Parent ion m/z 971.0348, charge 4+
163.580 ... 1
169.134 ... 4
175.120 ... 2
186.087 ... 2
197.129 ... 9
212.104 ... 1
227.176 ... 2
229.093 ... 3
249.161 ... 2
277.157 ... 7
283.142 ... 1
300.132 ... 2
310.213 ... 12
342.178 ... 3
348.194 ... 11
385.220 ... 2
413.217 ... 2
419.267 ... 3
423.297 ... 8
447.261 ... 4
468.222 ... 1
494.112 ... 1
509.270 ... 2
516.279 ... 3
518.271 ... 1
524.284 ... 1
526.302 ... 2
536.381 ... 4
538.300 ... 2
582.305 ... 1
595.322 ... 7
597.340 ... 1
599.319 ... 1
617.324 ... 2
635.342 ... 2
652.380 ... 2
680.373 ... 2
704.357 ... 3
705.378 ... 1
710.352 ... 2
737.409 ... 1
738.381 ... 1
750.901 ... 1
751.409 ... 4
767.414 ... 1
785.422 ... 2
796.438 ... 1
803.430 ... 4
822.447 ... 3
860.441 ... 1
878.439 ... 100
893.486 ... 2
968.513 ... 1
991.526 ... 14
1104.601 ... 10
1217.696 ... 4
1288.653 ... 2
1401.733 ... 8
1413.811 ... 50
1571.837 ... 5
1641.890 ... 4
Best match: IYAVSTSVGPGAANLVAAAGTALANNIPVLLIPADTFATR (confidence 90%)
Modified residues: none | Formula: C175H286N46O53 | Calculated mass: 3880.1098 Da | Share of listed intensity explained: 88% | Bond coverage: 15 of 39 | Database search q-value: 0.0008 | Taxon: Bacillus subtilis | Measured neutral mass: 3880.110 Da
Fragment annotation: y8 878.439, y13 1413.811, y9 991.526, IPV internal 310.213, b3 348.194, y10 1104.601, PV internal 197.129, IPVL internal 423.297, b15 1401.733, y5 595.322, b2 277.157, b17 1571.837, PV-CO internal 169.134, y11 1217.696, b4 447.261, PVLLI internal 536.381, b8-H2O 803.430, b7-H2O 704.357, NN internal 229.093, a4 419.267, NNI internal 342.178, b5-H2O 516.279, ANN internal 300.132, a2 249.161, b6-H2O 617.324, AN internal 186.087, y6 710.352, b14 1288.653, LANN internal 413.217, b6 635.342, y1 175.120, LL internal 227.176, b9-H2O 860.441, PGAANL internal 524.284, GPGA internal 283.142, GPG internal 212.104

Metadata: Species: Bacillus subtilis subsp. subtilis str. 168. Experimental condition: strain: 168. Protein cleavage by trypsin. Which instrument? Q Exactive.